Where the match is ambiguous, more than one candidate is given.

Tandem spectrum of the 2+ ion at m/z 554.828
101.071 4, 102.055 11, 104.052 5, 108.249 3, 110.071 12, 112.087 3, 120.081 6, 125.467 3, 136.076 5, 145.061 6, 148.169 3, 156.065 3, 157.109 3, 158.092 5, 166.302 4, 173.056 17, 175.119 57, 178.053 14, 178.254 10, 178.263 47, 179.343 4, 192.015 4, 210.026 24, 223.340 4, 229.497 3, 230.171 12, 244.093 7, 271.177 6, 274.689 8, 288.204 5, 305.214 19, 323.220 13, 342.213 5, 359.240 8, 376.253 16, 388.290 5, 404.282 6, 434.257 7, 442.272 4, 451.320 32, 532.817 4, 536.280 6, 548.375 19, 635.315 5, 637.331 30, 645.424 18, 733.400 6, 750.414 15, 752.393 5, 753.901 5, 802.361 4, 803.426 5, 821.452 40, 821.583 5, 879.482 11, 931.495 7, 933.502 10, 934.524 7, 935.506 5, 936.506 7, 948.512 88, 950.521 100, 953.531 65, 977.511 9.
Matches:
1. (tmtpro)-AC(cam)TIAIR (confidence 0.99)
Modifications: a TMTpro tag on the N-terminus and carbamidomethylation on C2
Elemental formula: C41[13C]7H86N12[15N]2O13S
Explained intensity: 26%
Bonds covered: 6 of 6
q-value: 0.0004
Neutral mass: 1107.641 Da
Order not shown by the fragments: none
Peak annotations:
101.071 4 <unassigned>, 102.055 11 <unassigned>, 104.052 5 <unassigned>, 108.249 3 <unassigned>, 110.071 12 <unassigned>, 112.087 3 <R-NH3 immonium>, 120.081 6 <unassigned>, 125.467 3 <unassigned>, 136.076 5 <unassigned>, 145.061 6 <unassigned>, 148.169 3 <unassigned>, 156.065 3 <unassigned>, 157.109 3 <y1-H2O>, 158.092 5 <y1-NH3>, 166.302 4 <unassigned>, 173.056 17 <unassigned>, 175.119 57 <y1>, 178.053 14 <unassigned>, 178.254 10 <unassigned>, 178.263 47 <unassigned>, 179.343 4 <unassigned>, 192.015 4 <unassigned>, 210.026 24 <unassigned>, 223.340 4 <unassigned>, 229.497 3 <unassigned>, 230.171 12 <unassigned>, 244.093 7 <unassigned>, 271.177 6 <y2-NH3>, 274.689 8 <unassigned>, 288.204 5 <y2>, 305.214 19 <whole tag>, 323.220 13 <unassigned>, 342.213 5 <y3-NH3>, 359.240 8 <y3>, 376.253 16 <b1>, 388.290 5 <unassigned>, 404.282 6 <unassigned>, 434.257 7 <unassigned>, 442.272 4 <unassigned>, 451.320 32 <unassigned>, 532.817 4 <unassigned>, 536.280 6 <b2>, 548.375 19 <unassigned>, 635.315 5 <unassigned>, 637.331 30 <b3>, 645.424 18 <unassigned>, 733.400 6 <y6>, 750.414 15 <b4>, 752.393 5 <unassigned>, 753.901 5 <unassigned>, 802.361 4 <unassigned>, 803.426 5 <unassigned>, 821.452 40 <b5>, 821.583 5 <unassigned>, 879.482 11 <unassigned>, 931.495 7 <unassigned>, 933.502 10 <unassigned>, 934.524 7 <b6>, 935.506 5 <unassigned>, 936.506 7 <unassigned>, 948.512 88 <unassigned>, 950.521 100 <unassigned>, 953.531 65 <unassigned>, 977.511 9 <unassigned>.

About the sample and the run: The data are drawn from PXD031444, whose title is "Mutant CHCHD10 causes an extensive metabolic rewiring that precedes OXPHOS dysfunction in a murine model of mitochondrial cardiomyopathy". The sample was taken from Mus musculus. The sample: material: heart. The protease used was trypsin. Setup: Orbitrap Fusion Lumos, HCD.